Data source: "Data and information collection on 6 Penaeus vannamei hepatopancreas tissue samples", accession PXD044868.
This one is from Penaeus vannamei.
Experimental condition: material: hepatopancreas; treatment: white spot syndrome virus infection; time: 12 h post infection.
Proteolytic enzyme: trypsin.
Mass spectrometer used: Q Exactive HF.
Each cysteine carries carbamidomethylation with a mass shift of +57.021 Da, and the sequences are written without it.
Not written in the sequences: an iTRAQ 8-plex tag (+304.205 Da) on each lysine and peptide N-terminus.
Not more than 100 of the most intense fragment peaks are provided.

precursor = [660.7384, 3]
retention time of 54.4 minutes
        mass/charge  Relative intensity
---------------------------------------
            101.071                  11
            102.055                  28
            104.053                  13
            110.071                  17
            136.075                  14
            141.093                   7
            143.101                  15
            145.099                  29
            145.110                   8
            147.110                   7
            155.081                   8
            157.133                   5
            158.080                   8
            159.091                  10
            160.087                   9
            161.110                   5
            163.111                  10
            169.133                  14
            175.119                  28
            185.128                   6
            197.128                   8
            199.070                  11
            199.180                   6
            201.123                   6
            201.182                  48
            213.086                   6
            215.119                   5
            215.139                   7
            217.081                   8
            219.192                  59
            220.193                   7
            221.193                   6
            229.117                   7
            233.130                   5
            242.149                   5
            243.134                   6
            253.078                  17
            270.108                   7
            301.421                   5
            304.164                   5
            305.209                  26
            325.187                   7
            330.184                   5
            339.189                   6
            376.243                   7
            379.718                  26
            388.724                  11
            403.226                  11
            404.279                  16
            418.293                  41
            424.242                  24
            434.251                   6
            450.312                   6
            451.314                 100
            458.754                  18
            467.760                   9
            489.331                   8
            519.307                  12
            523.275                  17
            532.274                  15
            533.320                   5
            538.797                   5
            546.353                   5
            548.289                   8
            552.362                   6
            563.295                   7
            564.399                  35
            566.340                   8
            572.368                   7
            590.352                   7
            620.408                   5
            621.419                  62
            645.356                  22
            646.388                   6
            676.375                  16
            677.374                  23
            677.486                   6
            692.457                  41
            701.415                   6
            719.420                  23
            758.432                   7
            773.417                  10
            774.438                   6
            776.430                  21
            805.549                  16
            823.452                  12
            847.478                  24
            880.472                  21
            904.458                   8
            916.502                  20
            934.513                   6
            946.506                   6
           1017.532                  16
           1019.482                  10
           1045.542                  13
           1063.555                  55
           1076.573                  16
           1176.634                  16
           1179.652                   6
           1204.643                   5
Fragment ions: 451.314 y_1, 564.399 y_2, 677.486 y_3, 434.251 b_1, 563.295 b_2, 676.375 b_3, 823.452 b_4, 880.472 b_5, 1076.573 b_7, 1204.643 b_8, 101.071 Imm-Q, 102.055 Imm-E, 305.209 cleaved tag
Best candidate: EEIFGPVQVILK (high)
PTMs: only the fixed ones
Molecular formula: C79[13C]14H154N20[15N]2O24
Calculated monoisotopic mass: 1979.1917 Da
Error: +0.9 ppm
Residues the ladder does not order: P6-V7
Apparently also in the isolation window: IATELEDMQIEVER, charge 3, m/z 660.68; its peaks: 175.119 y_1, 403.226 y_3, 489.331 b_2, 645.356 y_5, 719.420 b_4, 1019.482 y_8